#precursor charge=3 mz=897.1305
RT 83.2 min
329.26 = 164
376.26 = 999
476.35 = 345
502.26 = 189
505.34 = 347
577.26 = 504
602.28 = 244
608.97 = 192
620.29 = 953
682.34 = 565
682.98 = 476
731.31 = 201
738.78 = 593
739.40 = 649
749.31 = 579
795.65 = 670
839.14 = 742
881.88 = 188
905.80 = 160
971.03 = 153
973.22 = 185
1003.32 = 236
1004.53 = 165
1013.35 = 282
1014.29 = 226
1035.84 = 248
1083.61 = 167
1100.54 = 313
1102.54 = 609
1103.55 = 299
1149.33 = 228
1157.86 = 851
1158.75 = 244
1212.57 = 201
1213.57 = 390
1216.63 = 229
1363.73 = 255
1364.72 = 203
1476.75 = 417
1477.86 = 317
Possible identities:
1) (+229.16)-VFTPEEAVNFILSC(+47.98)LEDEK(+229.16) - very likely, 90%
Modifications: a TMT 6/10/11-plex tag on the N-terminus, trioxidation on C14 and a TMT 6/10/11-plex tag on K19; Molecular formula: C114[13C]8H191N23[15N]2O40S; Calculated mass: 2688.3610 Da; Mass error: +3.2 ppm; Matched intensity: 82%; Cleavages seen: 14 of 18; Source protein: Integrin-linked kinase-associated serine/threonine phosphatase 2C (ILKAP, Q9H0C8); Residues whose order the peaks leave open: P4-A7, C14-L15
Marked peaks:
376.26: y1
620.29: y3
1157.86: b18²⁺
839.14: b13²⁺
795.65: b12²⁺
1102.54: b8
738.78: b11²⁺
749.31: y4
682.34: b10²⁺
577.26: b3
1476.75: b11
1213.57: y8
505.34: y2
476.35: b2
1477.86: b11 isotope
1100.54: y7
1103.55: b8 isotope
1013.35: y6
1363.73: b10
1035.84: b16²⁺
602.28: y3-H2O
1003.32: b7
1216.63: b9
1014.29: y6 isotope
1364.72: b10 isotope
731.31: y4-H2O
608.97: b9²⁺
502.26: b7²⁺
329.26: b1
971.03: b15²⁺

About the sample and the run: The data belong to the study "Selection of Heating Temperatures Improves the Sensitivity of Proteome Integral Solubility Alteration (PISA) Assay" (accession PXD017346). Species sampled: Homo sapiens. Sample details: material: cell line lysate. The peptides result from digestion with trypsin. Acquired on Orbitrap Fusion with CID. Expect fragment mass errors of up to 0.5 m/z.